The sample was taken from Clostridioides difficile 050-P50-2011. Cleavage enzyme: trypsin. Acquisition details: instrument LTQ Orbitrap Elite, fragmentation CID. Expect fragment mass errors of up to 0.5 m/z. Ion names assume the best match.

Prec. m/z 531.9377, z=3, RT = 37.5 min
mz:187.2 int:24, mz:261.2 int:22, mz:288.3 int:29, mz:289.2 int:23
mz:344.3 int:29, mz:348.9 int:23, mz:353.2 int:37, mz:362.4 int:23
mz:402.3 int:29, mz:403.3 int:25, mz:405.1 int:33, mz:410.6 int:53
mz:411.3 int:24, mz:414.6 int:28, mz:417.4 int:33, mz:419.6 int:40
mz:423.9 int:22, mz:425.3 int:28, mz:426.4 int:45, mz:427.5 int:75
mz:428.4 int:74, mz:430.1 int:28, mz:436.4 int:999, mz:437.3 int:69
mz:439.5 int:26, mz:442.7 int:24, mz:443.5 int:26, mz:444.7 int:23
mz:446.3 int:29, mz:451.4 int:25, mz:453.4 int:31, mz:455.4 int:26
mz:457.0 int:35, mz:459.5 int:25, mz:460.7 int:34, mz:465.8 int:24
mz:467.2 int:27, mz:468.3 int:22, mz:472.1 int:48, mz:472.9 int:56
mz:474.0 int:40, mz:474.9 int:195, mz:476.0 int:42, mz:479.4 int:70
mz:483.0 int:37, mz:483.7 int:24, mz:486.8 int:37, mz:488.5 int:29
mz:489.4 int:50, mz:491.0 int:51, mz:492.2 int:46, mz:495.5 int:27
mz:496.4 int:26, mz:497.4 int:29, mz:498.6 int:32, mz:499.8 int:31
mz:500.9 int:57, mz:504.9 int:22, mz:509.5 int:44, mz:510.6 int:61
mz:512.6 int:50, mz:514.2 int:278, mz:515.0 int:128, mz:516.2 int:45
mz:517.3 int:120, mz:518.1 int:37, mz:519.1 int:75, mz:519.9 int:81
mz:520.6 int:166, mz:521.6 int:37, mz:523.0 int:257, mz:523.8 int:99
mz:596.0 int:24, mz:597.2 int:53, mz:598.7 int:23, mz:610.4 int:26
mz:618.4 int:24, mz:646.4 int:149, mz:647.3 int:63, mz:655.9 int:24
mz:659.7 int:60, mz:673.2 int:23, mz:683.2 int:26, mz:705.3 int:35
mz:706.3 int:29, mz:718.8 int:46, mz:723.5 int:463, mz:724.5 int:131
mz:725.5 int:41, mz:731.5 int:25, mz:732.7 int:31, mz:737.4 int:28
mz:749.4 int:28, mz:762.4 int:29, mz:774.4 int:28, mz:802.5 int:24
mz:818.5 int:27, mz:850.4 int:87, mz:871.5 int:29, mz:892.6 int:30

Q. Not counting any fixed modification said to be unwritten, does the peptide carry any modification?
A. No reportable modification.

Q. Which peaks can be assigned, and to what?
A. [(517.3, "y4"), (646.4, "y5"), (774.4, "y6"), (871.5, "y7"), (436.4, "y7^2"), (723.5, "b7"), (474.9, "b9^2"), (518.1, "y4 iso1"), (647.3, "y5 iso1"), (724.5, "b7 iso1")]

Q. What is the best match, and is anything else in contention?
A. ASSNHILPQEDINR [99%]

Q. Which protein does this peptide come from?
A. uroporphyrinogen-III C-methyltransferase (cobA + hemD, A0AB74R844), residues 58 to 71; it is shared, with other genes numbering 2.

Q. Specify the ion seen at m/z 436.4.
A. m/z 436.4 is assigned as y7^2, that is, the last 7 residues (PQEDINR), charge 2+.

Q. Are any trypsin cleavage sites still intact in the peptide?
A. Zero.

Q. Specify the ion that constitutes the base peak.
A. m/z 436.4 is identified as y7^2, representing the last 7 residues (PQEDINR), charge 2+.